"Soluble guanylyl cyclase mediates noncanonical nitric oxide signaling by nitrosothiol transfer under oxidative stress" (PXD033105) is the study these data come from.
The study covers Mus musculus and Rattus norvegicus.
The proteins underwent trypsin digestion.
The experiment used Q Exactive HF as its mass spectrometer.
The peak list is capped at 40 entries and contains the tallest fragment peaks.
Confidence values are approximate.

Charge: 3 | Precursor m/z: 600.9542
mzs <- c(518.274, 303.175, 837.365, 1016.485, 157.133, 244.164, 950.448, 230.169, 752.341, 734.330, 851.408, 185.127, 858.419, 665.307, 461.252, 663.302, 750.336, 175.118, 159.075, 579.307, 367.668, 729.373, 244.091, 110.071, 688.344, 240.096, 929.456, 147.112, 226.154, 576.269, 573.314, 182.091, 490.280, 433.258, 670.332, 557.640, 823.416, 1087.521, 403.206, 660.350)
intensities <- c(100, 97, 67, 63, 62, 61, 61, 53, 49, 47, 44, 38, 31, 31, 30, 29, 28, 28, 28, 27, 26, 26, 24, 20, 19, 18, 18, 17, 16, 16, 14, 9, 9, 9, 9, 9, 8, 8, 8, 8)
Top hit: [TMT6plex]-SGSGM[Oxidation]SVISSSSADQR
Certainty: confident, 99%
Could also be: none
Modifications: a TMT 6/10/11-plex tag on the N-terminus and oxidation on M5; Molecular formula: C67[13C]4H122N21[15N]O30S; Monoisotopic mass: 1799.8522 Da; Explained intensity: 61%; Bond coverage: 11 of 15; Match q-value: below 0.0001; Protein match: Intersectin-1 (Itsn1, Q9WVE9); Position in protein: 313-328; Taxon: Rattus norvegicus
Peak annotations: internal-SA at 159.075, y1 at 175.118, whole tag at 230.169, internal-DQ at 244.091, y2 at 303.175, a3 at 433.258, b3 at 461.252, a4 at 490.280, b4 at 518.274, y5 at 576.269, y6 at 663.302, b5 at 665.307, b6-CH4SO at 688.344, b6-H2O at 734.330, y7 at 750.336, b6 at 752.341, a7 at 823.416, y8 at 837.365, b7 at 851.408, y9 at 950.448